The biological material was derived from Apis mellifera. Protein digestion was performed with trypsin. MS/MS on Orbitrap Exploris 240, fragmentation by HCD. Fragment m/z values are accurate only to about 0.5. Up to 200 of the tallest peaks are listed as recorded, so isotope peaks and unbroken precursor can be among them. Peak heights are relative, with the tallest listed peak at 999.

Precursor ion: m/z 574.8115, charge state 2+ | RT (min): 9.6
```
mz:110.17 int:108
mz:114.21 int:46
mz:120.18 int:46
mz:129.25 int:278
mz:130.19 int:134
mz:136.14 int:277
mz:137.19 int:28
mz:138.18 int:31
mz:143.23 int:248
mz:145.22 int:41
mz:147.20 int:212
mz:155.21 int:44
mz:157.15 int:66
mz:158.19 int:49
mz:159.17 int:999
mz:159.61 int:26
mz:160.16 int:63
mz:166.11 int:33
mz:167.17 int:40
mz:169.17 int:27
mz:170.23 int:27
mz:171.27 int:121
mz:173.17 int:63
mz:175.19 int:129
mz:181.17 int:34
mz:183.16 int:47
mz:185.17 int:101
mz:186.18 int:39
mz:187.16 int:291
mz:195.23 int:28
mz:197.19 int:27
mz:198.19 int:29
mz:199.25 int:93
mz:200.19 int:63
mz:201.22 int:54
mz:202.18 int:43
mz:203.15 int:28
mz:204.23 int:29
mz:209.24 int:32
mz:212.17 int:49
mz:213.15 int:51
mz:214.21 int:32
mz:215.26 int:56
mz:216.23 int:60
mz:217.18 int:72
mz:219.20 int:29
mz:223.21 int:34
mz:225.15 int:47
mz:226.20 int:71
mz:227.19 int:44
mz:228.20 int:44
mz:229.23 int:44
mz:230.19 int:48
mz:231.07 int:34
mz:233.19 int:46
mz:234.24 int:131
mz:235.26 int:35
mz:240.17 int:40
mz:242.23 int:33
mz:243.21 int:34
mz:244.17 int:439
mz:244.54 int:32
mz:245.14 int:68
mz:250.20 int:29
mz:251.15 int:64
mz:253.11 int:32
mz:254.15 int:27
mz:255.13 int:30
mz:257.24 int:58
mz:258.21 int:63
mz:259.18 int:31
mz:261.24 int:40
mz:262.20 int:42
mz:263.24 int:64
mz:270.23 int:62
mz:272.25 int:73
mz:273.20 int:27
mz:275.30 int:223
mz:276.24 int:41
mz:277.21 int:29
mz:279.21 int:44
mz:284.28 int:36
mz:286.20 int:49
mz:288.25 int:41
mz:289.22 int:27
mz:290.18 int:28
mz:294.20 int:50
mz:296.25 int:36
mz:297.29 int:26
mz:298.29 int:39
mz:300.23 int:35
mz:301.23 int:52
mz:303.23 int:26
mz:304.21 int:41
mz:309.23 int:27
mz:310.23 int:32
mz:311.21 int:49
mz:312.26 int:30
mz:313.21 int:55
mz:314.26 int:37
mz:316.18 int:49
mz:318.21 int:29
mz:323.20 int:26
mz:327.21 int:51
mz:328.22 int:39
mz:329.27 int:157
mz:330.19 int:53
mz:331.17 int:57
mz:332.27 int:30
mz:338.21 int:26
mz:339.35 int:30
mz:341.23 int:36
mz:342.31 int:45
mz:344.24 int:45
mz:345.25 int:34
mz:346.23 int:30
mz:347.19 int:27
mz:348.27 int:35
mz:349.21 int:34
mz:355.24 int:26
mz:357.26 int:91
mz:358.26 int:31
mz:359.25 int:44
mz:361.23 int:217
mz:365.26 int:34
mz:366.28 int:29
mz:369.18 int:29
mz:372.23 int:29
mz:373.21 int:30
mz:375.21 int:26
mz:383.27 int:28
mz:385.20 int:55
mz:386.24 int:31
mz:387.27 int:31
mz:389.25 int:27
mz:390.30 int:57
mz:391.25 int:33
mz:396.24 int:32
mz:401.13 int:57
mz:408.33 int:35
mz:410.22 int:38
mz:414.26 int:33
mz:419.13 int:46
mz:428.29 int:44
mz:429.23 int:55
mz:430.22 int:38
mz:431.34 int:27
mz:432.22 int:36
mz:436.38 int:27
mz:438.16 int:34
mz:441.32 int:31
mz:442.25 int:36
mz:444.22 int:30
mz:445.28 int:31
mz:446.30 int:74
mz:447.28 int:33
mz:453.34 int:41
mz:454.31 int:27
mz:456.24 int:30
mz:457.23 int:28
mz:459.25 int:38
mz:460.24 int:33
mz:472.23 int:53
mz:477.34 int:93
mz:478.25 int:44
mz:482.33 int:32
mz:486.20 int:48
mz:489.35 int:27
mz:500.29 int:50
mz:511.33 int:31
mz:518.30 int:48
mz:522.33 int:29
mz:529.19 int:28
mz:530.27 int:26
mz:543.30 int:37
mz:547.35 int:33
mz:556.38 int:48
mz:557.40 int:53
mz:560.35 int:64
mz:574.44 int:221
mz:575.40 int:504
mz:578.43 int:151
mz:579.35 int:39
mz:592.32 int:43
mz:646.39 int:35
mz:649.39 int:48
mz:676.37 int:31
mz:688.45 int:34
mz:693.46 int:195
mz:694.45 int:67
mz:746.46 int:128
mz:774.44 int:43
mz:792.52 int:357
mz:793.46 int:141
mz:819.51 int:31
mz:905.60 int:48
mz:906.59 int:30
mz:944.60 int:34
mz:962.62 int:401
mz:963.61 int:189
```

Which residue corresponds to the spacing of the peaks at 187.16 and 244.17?
Spacing 57.01 -> glycine (G), residue mass 57.02.

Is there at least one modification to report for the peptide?
No, nothing to report.

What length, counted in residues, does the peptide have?
It has 11 residues.

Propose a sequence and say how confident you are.
1. SVGIVDTSDKK (confidence 99%)

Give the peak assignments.
a2 159.17, b3 244.17, y9 962.62, y7 792.52, b2 187.16, y1-H2O 129.25, y2 275.30, y1 147.20, y6 693.46, y9 M+1 963.61, a4 329.27, y5 578.43, y7 M+1 793.46, y4 477.34, b4 357.26, b3-H2O 226.20, y6 M+1 694.45, a3 216.23, y3 390.30, y8 905.60, y5 M+1 579.35, b4 M+1 358.26, y8 M+1 906.59, b2-H2O 169.17